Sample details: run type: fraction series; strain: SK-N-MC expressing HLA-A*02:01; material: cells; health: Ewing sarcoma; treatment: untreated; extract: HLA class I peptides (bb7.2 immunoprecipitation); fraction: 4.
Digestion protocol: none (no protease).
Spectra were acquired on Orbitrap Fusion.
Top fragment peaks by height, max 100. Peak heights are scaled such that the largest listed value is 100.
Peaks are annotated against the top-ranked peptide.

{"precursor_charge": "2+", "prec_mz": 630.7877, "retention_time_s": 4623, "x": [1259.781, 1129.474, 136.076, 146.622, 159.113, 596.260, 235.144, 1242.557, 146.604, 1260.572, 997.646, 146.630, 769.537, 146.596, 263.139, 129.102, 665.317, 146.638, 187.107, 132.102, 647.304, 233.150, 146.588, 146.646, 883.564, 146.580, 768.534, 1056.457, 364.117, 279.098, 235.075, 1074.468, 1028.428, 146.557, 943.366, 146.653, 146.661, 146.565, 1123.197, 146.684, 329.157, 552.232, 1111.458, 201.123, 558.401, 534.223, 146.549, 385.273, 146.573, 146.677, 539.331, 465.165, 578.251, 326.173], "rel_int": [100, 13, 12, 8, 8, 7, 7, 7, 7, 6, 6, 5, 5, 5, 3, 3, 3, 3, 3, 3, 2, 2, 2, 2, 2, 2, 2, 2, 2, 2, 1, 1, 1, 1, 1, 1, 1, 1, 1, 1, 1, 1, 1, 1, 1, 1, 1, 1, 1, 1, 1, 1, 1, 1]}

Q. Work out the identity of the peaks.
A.
y1+ 132.102
y2+ 233.150
y5+ 596.260
y9+ 1074.468
b2+ 187.107
b5+ 552.232
b6+ 665.317
b9+ 1028.428
b10+ 1129.474
y5-H2O+ 578.251
y9-H2O+ 1056.457
b5-H2O+ 534.223
b6-H2O+ 647.304
b10-H2O+ 1111.458
a2+ 159.113
precursor+ 1260.572
int SM[Oxidation]E 364.117
int SM[Oxidation]ET 465.165
imm. Y 136.076

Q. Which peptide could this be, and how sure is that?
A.
#1 SVYDSISM[Oxidation]ETL: high, 99%